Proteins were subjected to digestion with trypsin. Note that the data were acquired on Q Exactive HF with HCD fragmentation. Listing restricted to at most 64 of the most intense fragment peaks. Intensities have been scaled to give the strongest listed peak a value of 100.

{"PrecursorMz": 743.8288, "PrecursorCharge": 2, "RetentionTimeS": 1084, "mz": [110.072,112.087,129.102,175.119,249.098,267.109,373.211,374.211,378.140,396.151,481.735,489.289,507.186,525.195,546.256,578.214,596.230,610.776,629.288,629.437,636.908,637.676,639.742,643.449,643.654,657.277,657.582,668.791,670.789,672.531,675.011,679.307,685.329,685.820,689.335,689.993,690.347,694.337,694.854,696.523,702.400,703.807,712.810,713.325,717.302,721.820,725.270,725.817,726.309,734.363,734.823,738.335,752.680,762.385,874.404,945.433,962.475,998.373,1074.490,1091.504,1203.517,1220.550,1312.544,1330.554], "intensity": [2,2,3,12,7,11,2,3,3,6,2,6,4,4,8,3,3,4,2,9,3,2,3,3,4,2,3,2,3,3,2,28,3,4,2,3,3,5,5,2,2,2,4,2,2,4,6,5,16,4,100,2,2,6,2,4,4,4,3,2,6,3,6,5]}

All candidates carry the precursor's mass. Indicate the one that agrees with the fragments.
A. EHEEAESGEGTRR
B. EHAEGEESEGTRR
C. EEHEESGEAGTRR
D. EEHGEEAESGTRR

A

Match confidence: almost certain
Assignments: 734.823 is parent-H2O(2+), 679.307 is y12(2+), 175.119 is y1, 267.109 is b2, 546.256 is y10(2+), 249.098 is b2-H2O, 762.385 is y7, 1312.544 is b12, 1203.517 is y11-NH3, 489.289 is y4, 725.270 is b6, 396.151 is b3, 525.195 is b4, 962.475 is y9, 945.433 is y9-NH3, 507.186 is b4-H2O, 998.373 is b9, 610.776 is y11(2+), 378.140 is b3-H2O, 596.230 is b5, 1074.490 is y10-NH3, 1220.550 is y11, 578.214 is b5-H2O, 670.789 is y12-NH3(2+), 112.087 is imm R-NH3, 481.735 is y9(2+), 874.404 is y8-NH3, 110.072 is imm H, 1091.504 is y10